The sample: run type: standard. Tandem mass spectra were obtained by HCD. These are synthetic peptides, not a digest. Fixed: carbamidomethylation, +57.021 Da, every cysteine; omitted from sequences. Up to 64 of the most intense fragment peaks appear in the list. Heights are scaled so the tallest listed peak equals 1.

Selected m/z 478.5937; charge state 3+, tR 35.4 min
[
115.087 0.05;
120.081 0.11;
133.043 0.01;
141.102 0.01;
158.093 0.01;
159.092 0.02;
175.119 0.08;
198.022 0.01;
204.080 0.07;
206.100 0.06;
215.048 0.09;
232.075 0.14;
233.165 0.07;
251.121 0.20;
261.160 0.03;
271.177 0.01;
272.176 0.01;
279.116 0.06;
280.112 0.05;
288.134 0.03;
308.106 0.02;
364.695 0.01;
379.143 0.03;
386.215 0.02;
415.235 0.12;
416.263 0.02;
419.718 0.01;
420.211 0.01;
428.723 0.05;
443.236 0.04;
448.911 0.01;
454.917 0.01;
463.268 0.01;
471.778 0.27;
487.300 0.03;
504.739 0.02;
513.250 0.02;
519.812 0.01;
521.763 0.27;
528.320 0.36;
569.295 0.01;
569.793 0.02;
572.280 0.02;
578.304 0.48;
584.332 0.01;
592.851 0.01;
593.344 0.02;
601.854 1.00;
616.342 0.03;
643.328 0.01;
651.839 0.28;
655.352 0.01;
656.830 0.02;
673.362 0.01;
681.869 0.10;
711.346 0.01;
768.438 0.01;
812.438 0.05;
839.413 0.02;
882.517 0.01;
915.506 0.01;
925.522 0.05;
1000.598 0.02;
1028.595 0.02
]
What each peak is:
  175.119 y1 +R
  416.263 y4 +GAL
  487.300 y5 +A
  616.342 y6 +E
  415.235 y8++ +GR
  471.778 y9++ +L
  528.320 y10++ +I
  601.854 y11++ +F
  681.869 y12++ +C
  454.917 y12+++
  232.075 b2 +AC
  379.143 b3 +F
  158.093 y1-NH3
  271.177 y2-NH3
  812.438 y8-NH3
  925.522 y9-NH3
  463.268 y9-NH3++
  592.851 y11-H2O++
  593.344 y11-NH3++
  673.362 y12-NH3++
  204.080 a2
  233.165 internal FI-CO
  261.160 internal FI
  280.112 internal CF-CO
  308.106 internal CF
  120.081 imm. F
  133.043 imm. C(cam)
Sequence: ACFILGREAGALR
Est. probability: 0.99
Modifications: only the fixed ones; Error: -1.1 ppm; Intensity explained: 58%; Cleavages seen: 9 of 12; Precursor neutral mass: 1432.759 Da; Order not shown by the fragments: G6-R7, G10-L12